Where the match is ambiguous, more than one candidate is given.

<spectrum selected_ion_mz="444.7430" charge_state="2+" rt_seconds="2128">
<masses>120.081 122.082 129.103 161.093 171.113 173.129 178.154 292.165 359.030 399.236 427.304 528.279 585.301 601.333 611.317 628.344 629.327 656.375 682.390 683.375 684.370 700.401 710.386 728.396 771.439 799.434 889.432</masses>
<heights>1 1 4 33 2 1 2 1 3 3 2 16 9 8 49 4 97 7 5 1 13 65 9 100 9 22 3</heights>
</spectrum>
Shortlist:
- RELETVAA (confidence 99%)
Precursor error: +0.2 ppm | Share of listed intensity explained: 88% | Cleavages seen: 5 of 7 | Residues the ladder does not order: R1-L3
Labelled peaks:
y2 +AA: 161.093
b3 +REL: 399.236
b4 +E: 528.279
b5 +T: 629.327
b6 +V: 728.396
b7 +A: 799.434
b5-H2O: 611.317
b6-H2O: 710.386
a5: 601.333
a6: 700.401
a7: 771.439
internal VA: 171.113

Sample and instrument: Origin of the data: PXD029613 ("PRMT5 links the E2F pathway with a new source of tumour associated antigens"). The sample was prepared from Homo sapiens. The sample: strain: HCT116; material: colon cancer cells. Was there a digestion step? No, the peptides were measured without protease treatment. Spectra from Orbitrap Fusion Lumos.